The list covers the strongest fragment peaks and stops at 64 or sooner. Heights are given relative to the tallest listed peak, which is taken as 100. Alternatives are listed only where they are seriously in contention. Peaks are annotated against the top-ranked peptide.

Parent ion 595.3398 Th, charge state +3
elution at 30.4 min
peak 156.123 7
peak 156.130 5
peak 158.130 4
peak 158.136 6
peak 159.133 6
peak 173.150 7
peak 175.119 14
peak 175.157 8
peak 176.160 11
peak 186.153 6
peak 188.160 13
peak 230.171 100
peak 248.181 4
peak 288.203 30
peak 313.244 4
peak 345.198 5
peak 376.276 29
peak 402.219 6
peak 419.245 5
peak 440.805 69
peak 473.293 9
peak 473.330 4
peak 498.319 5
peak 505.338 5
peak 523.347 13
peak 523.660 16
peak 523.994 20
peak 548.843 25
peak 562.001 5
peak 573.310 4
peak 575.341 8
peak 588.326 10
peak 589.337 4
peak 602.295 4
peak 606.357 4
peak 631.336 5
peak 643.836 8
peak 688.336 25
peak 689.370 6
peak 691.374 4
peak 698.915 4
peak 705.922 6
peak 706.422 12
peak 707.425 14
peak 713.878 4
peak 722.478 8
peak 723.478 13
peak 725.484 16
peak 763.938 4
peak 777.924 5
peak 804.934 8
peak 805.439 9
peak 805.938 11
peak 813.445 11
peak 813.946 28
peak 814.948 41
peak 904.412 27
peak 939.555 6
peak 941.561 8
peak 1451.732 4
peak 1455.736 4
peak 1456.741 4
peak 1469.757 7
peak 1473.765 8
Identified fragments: 376.276 [y1], 523.347 [y2], 440.805 [y3^2+], 498.319 [y4^2+], 548.843 [y5^2+], 606.357 [y6^2+], 345.198 [b1], 573.310 [b2], 688.336 [b3], 904.412 [b5], 631.336 [b6^2+], 505.338 [y2-H2O], 589.337 [prec-H2O^3+], 689.370 [internal DTDK[TMT6plex]], 230.171 [intact tag]
Leading candidate: [TMT6plex]-DK[Succinyl]DTDK[TMT6plex]FK[TMT6plex]
Estimated confidence: 0.90
Mods: a TMT 6/10/11-plex tag on the N-terminus, succinylation on K2, a TMT 6/10/11-plex tag on K6 and a TMT 6/10/11-plex tag on K8
Theoretical neutral mass: 1782.9972 Da
Bond coverage: 7 of 7
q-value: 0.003
Residues the ladder does not order: none

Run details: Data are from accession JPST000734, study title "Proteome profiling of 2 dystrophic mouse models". Sample from Mus musculus. Sample details: strain: C57BL/6 background; material: tibialis anterior muscle; health: mixed: healthy and Duchenne muscular dystrophy models; multiplexed genotypes: wild type, mdx, mdx52 (3 mice each); fraction: IEF fraction 33. The sample was digested using trypsin. The peptide ions were fragmented by HCD; the mass spectrometer was Q Exactive.